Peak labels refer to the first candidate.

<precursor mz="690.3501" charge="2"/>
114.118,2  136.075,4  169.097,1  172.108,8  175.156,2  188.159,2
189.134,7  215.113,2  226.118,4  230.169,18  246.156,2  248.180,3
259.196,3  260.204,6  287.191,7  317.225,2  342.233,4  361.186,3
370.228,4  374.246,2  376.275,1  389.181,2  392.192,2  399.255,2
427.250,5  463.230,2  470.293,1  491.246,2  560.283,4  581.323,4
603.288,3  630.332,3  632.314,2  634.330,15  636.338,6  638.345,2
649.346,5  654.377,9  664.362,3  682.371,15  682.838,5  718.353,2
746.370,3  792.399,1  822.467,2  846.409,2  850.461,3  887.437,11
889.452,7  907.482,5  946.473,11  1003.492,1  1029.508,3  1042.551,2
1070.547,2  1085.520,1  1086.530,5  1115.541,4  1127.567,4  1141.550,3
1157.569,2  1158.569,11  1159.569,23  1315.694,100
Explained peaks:
189.134,y1
246.156,y2
634.330,y6
792.399,y8
889.452,y9
946.473,y10
287.191,b1
491.246,b3
746.370,b6
172.108,y1-NH3
392.192,y3-NH3
718.353,y7-NH3
1029.508,y11-CH4SO
370.228,b2-CH4SO
427.250,b3-CH4SO
581.323,b5-CH4SO
682.371,b6-CH4SO
850.461,b8-CH4SO
907.482,b9-CH4SO
1070.547,b10-CH4SO
1127.567,b11-CH4SO
259.196,a1
136.075,Imm-Y
230.169,cleaved tag
Ranked matches:
  (tmt)-GM(ox)GPGTPAGYGR(me) | fairly high
Mods: a TMT 6/10/11-plex tag on the N-terminus, oxidation on M2 and methylation on R12
Chemical formula: C56[13C]4H95N16[15N]O18S
Calculated mass: 1378.6866 Da
Backbone bonds with an ion: 7 of 11
From protein: Splicing factor, proline- and glutamine-rich (Sfpq, Q8VIJ6)
Species: Mus musculus

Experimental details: The sample is from Mus musculus. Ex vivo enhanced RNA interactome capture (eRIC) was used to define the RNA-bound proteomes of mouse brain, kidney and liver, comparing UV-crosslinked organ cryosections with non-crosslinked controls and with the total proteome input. Recorded for this sample: strain: C57BL/6J; genotype: wild type. Digestion: trypsin. Data acquired on Orbitrap Fusion Lumos.